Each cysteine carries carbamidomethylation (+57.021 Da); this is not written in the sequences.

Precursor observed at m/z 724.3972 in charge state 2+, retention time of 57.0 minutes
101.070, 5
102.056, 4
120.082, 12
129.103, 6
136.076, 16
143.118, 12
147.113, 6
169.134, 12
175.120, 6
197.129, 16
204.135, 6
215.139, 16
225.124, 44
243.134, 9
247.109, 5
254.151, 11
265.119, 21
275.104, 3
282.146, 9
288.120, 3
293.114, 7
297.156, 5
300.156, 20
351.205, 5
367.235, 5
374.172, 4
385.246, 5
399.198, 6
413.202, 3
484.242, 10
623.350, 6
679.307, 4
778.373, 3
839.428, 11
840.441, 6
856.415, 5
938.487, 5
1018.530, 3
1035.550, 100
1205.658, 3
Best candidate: ELGIPVSEAIYTR
Match confidence: 0.99
Calculated monoisotopic mass: 1446.7718 Da
Precursor mass error: +5.5 ppm
Intensity explained: 74%
Observed mass: 1446.780 Da
Fragment ions:
mz,ion
102.056,a1
136.076,imm Y
169.134,int(PV-CO)
175.120,y1
197.129,int(PV)
215.139,a2
225.124,b2-H2O
243.134,b2
247.109,int(YT-H2O)
265.119,int(YT)
282.146,b3-H2O
288.120,int(SEA)
300.156,b3
367.235,int(GIPV)
413.202,int(PVSE)
484.242,int(PVSEA)
623.350,y5
839.428,y7
1018.530,y9-NH3
1035.550,y9
1205.658,y11

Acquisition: Experimental condition: organism: Treponema sp. T19; material: cell pellet. Digestion protease: trypsin. Measured on Q Exactive.